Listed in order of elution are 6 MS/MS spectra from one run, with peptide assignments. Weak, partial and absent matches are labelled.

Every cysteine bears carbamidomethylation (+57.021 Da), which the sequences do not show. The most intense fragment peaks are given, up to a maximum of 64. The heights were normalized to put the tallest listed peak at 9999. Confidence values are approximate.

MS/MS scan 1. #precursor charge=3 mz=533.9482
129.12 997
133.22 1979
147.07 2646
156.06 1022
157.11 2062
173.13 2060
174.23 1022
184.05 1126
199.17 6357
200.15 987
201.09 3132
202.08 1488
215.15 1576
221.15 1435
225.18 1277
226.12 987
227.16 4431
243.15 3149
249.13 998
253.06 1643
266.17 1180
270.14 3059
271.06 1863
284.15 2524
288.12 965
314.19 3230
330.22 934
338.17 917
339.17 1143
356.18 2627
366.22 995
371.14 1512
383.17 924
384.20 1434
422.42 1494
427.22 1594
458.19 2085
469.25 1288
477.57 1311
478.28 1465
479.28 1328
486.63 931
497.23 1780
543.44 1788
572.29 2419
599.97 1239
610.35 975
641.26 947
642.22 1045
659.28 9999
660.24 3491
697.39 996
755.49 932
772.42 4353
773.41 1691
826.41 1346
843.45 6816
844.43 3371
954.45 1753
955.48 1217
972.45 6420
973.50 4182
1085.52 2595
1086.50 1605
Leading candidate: GGSSLLIEALSNSSHK
Confidence: 99%
Monoisotopic mass: 1598.8264 Da
Bond coverage: 11 of 15
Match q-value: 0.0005
Ion assignments: 659.28 = y6, 843.45 = y8, 972.45 = y9, 772.42 = y7, 973.50 = y9 13C, 660.24 = y6 13C, 844.43 = y8 13C, 147.07 = y1, 1085.52 = y10, 284.15 = y2, 572.29 = y5, 458.19 = y4, 543.44 = y10++, 497.23 = b6-H2O, 954.45 = y9-H2O, 773.41 = y7 13C, 1086.50 = y10 13C, 371.14 = y3, 422.42 = y8++, 384.20 = b5-H2O, 826.41 = y8-NH3, 599.97 = y11++, 955.48 = y9-H2O 13C, 266.17 = y2-H2O, 184.05 = b3-H2O, 642.22 = y6-NH3, 129.12 = y1-H2O, 610.35 = b7-H2O, 641.26 = y6-H2O, 330.22 = y6++, 486.63 = y9++

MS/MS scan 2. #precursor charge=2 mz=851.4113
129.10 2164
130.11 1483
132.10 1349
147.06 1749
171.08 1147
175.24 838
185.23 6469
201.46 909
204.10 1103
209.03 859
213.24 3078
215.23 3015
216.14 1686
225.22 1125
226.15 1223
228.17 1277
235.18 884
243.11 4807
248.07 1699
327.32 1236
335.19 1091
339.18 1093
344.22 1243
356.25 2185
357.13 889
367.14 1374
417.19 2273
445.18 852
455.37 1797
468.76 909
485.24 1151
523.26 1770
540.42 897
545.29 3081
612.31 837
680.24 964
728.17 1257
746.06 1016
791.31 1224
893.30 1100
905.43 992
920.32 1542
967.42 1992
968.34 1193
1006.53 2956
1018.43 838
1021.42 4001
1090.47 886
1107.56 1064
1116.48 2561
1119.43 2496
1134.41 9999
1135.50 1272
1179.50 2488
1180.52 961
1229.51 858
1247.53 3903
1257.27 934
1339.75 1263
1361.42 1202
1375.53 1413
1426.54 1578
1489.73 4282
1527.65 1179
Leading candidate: VINQILTEMDGMSTK and a sodium ion in place of a proton (+21.982 Da), position not fixed by the fragments
Confidence: 90%
Ion assignments: 1134.41 = y10, 185.23 = a2, 1489.73 = y13, 1021.42 = y9, 1247.53 = y11, 213.24 = b2, 1116.48 = y10-H2O, 1179.50 = b10, 129.10 = y1-H2O, 455.37 = b4, 523.26 = y5, 147.06 = y1, 248.07 = y2, 920.32 = y8, 1375.53 = y12, 1135.50 = y10 13C, 327.32 = b3, 791.31 = y7, 1527.65 = a14, 335.19 = y3, 1180.52 = b10 13C, 540.42 = a5, 1229.51 = y11-H2O

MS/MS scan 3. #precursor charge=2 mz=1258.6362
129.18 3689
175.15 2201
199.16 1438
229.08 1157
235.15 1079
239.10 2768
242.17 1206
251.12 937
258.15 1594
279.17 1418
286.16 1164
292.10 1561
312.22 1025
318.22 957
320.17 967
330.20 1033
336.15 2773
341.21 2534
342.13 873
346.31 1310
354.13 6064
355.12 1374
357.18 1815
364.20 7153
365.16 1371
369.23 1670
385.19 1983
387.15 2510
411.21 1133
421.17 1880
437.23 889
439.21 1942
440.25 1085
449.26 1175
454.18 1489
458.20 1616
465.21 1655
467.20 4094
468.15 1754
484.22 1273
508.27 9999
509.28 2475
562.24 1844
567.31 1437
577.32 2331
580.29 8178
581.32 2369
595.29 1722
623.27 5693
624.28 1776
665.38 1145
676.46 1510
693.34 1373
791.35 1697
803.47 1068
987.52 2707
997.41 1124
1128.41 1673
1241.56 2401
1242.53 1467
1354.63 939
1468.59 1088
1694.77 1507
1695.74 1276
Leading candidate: IIHTDIKPENILMCVDDAYVR with an M+1 precursor
Confidence: 99%
Monoisotopic mass: 2514.2611 Da
Bond coverage: 14 of 20
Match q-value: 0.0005
Ion assignments: 508.27 = y4, 580.29 = b5, 364.20 = b3, 623.27 = y5, 336.15 = a3, 509.28 = y4 13C, 1241.56 = y10, 581.32 = b5 13C, 175.15 = y1, 562.24 = b5-H2O, 624.28 = y5 13C, 1128.41 = y9, 465.21 = b4, 1694.77 = y14, 1242.53 = y10 13C, 199.16 = a2, 693.34 = b6, 365.16 = b3 13C, 346.31 = b3-H2O, 1695.74 = y14 13C, 665.38 = a6, 997.41 = y8, 1468.59 = y12, 803.47 = b7-H2O, 1354.63 = y11, 437.23 = y3

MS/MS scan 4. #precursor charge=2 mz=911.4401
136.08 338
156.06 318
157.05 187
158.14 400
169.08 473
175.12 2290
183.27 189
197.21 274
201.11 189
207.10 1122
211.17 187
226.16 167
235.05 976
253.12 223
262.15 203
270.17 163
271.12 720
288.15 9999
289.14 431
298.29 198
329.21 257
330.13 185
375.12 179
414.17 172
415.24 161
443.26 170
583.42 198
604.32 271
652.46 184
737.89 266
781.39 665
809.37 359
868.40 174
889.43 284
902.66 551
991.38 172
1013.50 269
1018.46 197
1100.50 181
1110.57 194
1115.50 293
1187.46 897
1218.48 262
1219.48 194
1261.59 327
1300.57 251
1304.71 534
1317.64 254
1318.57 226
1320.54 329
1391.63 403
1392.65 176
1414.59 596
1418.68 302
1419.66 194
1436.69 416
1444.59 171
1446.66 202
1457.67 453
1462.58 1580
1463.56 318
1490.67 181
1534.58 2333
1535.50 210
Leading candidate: AYLPVNESFGFTADLR + a sodium ion in place of a proton (+21.982 Da) (site open)
Confidence: 40%
Ion assignments: 288.15 = y2, 1534.58 = b14, 175.12 = y1, 207.10 = a2, 235.05 = b2, 271.12 = y2-NH3, 781.39 = a7, 1457.67 = y13-NH3, 1391.63 = a13, 158.14 = y1-NH3, 809.37 = b7, 136.08 = imm Y, 1320.54 = a12, 1261.59 = y11-NH3, 1013.50 = y9, 737.89 = y13++, 1535.50 = b14 13C, 1100.50 = b10, 270.17 = y2-H2O

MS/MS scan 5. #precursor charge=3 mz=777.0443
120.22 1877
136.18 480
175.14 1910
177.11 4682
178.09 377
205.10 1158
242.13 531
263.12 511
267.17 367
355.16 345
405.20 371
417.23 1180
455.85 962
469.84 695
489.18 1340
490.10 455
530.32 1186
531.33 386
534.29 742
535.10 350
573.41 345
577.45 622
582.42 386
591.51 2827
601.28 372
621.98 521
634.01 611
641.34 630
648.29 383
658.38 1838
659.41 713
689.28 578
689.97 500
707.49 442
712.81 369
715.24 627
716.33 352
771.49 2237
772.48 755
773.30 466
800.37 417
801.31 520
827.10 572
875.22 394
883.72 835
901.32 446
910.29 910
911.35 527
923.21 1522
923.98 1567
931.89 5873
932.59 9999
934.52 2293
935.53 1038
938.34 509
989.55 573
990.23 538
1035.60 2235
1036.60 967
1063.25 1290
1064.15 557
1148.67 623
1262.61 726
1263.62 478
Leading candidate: GFFDPNTHENLTYLQLLER and a sodium ion in place of a proton (+21.982 Da), position not fixed by the fragments
Confidence: 90%
Ion assignments: 177.11 = a2, 591.51 = b10++, 934.52 = y7, 771.49 = y6, 1035.60 = y8, 175.14 = y1, 120.22 = imm F, 658.38 = y5, 489.18 = b4, 1063.25 = y17++, 530.32 = y4, 417.23 = y3, 205.10 = b2, 935.53 = y7 13C, 1036.60 = y8 13C, 910.29 = a8, 772.48 = y6 13C, 534.29 = b9++, 1262.61 = y10, 659.41 = y5 13C, 469.84 = b8++, 641.34 = y5-NH3, 1148.67 = y9, 689.28 = b12-H2O++, 989.55 = y16++, 801.31 = b7, 938.34 = b8, 136.18 = imm Y, 1263.62 = y10 13C, 490.10 = b4 13C, 531.33 = y4 13C

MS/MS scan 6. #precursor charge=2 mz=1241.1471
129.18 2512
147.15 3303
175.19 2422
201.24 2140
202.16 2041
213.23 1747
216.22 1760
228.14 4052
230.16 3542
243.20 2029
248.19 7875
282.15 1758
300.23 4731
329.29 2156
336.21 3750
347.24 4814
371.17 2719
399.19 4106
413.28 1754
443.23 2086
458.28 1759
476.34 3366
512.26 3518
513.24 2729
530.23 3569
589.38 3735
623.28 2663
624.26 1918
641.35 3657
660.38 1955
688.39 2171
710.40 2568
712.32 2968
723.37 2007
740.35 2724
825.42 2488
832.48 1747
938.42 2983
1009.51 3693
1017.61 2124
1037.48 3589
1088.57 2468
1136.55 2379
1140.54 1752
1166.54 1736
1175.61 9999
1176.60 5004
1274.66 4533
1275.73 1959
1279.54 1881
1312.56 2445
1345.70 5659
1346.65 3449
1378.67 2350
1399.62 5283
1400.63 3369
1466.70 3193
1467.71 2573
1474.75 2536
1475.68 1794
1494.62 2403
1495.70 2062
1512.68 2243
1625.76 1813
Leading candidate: LNSNTQVVLLSATMPSDVLEVTK and a sodium ion in place of a proton (+21.982 Da), position not fixed by the fragments
Confidence: 90%
Ion assignments: 248.19 = y2, 1399.62 = y13, 347.24 = y3, 228.14 = b2, 589.38 = y5, 1009.51 = y9, 641.35 = b6-NH3, 530.23 = b5, 230.16 = y2-H2O, 512.26 = b5-H2O, 1400.63 = y13 13C, 476.34 = y4, 147.15 = y1, 740.35 = b7-NH3, 129.18 = y1-H2O, 825.42 = y7, 1312.56 = y12, 1512.68 = y14, 688.39 = y6, 329.29 = y3-H2O, 1625.76 = y15, 458.28 = y4-H2O, 1140.54 = y10

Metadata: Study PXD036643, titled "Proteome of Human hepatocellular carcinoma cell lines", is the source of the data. Sample species: Homo sapiens. Sample details: run type: fraction series; strain: HCCLM3; material: cultured cells; health: hepatocellular carcinoma; medium: DMEM with 10% fetal bovine serum; extract: whole-cell lysate tryptic peptides, high-pH reversed-phase fractionated; fraction: 6. The digest was prepared with trypsin. Which instrument and fragmentation? Q Exactive HF and HCD. Expect fragment mass errors of up to 0.5 m/z.